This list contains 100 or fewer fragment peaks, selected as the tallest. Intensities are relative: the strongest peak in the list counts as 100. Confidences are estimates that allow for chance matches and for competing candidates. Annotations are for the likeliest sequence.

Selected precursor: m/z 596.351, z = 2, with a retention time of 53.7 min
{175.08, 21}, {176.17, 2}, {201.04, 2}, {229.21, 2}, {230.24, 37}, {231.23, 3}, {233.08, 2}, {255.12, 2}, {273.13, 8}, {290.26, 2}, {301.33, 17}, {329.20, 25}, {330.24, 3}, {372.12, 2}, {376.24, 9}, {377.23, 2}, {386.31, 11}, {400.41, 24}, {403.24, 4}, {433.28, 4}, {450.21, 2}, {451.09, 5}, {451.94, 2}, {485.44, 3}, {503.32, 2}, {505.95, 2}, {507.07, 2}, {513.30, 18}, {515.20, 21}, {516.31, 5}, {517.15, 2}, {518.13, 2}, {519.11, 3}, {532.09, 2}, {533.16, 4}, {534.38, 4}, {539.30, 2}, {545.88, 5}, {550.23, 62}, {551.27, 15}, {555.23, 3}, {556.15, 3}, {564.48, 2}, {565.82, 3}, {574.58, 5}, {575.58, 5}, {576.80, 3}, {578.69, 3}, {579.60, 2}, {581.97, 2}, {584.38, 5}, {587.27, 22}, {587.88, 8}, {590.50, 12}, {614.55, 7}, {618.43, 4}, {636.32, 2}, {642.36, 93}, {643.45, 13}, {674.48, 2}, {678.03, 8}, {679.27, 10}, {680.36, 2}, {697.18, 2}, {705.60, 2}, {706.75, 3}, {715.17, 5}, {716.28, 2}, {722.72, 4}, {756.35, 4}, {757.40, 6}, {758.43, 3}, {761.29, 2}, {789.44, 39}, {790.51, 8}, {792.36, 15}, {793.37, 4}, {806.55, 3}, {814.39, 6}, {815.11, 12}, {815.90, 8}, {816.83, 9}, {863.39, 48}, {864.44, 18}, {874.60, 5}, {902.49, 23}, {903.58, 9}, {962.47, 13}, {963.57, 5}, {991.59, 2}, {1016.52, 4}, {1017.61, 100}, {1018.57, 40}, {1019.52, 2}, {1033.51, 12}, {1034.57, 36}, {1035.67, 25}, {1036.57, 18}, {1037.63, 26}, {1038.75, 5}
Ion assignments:
175.08,y1 +R
550.23,y4 +LFD
679.27,y5 +E
792.36,y6 +L
301.33,b1 +(tmt)-A
400.41,b2 +V
513.30,b3 +L
642.36,b4 +E
902.49,b6 +LF
1017.61,b7 +D
273.13,a1 or y2-NH3
587.27,parent-H2O++
551.27,y4 13C
643.45,b4 13C
680.36,y5 13C
793.37,y6 13C
903.58,b6 13C
1018.57,b7 13C
Best candidate: (tmt)-AVLELFDR - about even, 60%; alternatively (tmt)-AVLEFLDR - less likely, 35%
Two adjacent residues could be the other way round.
Measured neutral mass: 1190.687 Da

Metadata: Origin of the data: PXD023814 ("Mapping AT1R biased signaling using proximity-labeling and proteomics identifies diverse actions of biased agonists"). Sample species: Homo sapiens. Sample conditions: material: cells (streptavidin-enriched proximity-labeled proteins); genotype: doxycycline-inducible AT1R-APEX overexpression; extract: biotin-streptavidin enrichment; method: TMT multiplexed labeling, Orbitrap. The peptides come from proteins digested with trypsin. Fragmentation mode: CID. The fragment scans are low resolution (about ±0.5 m/z).